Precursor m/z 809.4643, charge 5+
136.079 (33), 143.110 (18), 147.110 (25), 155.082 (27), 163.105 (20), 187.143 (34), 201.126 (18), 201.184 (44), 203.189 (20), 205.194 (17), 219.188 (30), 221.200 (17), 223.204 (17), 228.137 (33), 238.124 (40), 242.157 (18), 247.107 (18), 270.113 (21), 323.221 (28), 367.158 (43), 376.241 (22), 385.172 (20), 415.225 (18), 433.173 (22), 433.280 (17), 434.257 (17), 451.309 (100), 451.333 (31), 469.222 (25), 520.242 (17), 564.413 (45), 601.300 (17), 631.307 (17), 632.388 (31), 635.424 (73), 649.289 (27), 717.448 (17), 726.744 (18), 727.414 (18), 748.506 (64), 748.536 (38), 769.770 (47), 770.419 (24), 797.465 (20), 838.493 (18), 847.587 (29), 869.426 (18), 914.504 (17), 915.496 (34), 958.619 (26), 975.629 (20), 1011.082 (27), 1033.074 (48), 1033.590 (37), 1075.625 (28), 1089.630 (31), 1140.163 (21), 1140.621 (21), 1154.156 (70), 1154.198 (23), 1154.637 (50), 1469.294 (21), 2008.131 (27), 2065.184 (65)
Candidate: (+304.21)-EVVPRPRPGVTEATITGLEPGTEYTIQVIALK(+304.21) (prob. 0.90)
PTMs: an iTRAQ 8-plex tag on the N-terminus and an iTRAQ 8-plex tag on K32 | Monoisotopic mass: 4042.2928 Da | Bond coverage: 9 of 31 | Protein: Fibronectin (FN1, A0ABI7ZUC0) | Location: 2037-2068 | Organism: Felis catus | Precursor neutral mass: 4042.285 Da
Assigned peaks: internal-EPGT at 385.172 | b1 at 434.257 | y2 at 564.413 | b3 at 632.388 | b18^3+ at 726.744 | y4 at 748.536 | b19^3+ at 769.770 | y5 at 847.587 | y6-NH3 at 958.619 | b17^2+ at 1033.074 | b18^2+ at 1089.630 | b19^2+ at 1154.156 | b25-H2O^2+ at 1469.294 | b16 at 2008.131 | b17 at 2065.184

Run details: The sample was sourced from Felis catus. Experimental condition: time: 7 days post-infection. Protease: trypsin. The spectra were recorded on TripleTOF 5600.